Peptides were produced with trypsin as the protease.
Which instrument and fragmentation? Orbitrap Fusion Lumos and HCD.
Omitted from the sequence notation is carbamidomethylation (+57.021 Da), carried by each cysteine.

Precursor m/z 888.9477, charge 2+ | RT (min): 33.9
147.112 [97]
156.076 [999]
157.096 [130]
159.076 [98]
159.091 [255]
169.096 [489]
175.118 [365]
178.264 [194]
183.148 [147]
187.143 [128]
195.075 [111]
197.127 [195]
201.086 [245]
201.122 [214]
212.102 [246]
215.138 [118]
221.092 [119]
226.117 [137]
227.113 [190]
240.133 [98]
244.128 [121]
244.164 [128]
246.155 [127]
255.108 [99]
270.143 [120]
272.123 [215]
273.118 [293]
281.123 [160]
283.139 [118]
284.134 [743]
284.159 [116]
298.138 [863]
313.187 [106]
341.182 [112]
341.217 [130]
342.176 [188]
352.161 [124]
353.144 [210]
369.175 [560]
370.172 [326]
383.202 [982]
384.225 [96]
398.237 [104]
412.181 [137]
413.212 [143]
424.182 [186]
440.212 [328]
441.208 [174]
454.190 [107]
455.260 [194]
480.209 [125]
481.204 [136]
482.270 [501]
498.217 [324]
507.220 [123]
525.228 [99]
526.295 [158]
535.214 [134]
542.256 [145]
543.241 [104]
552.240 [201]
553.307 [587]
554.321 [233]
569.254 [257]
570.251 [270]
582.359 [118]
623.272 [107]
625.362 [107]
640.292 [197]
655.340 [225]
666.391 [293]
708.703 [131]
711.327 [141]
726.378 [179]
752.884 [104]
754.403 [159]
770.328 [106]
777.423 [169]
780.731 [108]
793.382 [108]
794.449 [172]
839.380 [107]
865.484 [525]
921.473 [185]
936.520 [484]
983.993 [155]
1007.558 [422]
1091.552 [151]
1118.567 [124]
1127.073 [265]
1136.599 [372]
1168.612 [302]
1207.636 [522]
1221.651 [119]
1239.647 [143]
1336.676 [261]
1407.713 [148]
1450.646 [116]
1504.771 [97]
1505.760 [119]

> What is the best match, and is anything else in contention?
ASNPAEAEAAAQIAVVGAH
Chance of being right: 0.99

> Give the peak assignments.
156.076: y1, 383.202: y4, 298.138: int(PAE), 284.134: y3, 553.307: y6, 369.175: int(PAEA), 865.484: y9, 1207.636: y13, 482.270: y5, 169.096: int(PA), 936.520: y10, 1007.558: y11, 1136.599: y12, 370.172: b4, 498.217: int(PAEAE), 666.391: y7, 273.118: b3, 570.251: b6, 1336.676: y14, 569.254: int(PAEAEA), 212.102: int(NP), 201.086: int(AE), 272.123: int(AEA), 353.144: b4-NH3, 552.240: b6-H2O, 227.113: y2, 342.176: a4, 424.182: b5-NH3, 441.208: b5, 794.449: y8, 777.423: y8-NH3, 1407.713: y15, 542.256: a6, 413.212: a5, 412.181: int(NPAE), 157.096: int(VG), 352.161: b4-H2O, 283.139: int(NPA), 623.272: b7-H2O, 313.187: int(AQI), 770.328: b8, 752.884: y16++, 255.108: b3-H2O, 159.076: b2, 1504.771: y16, 384.225: int(AAQI)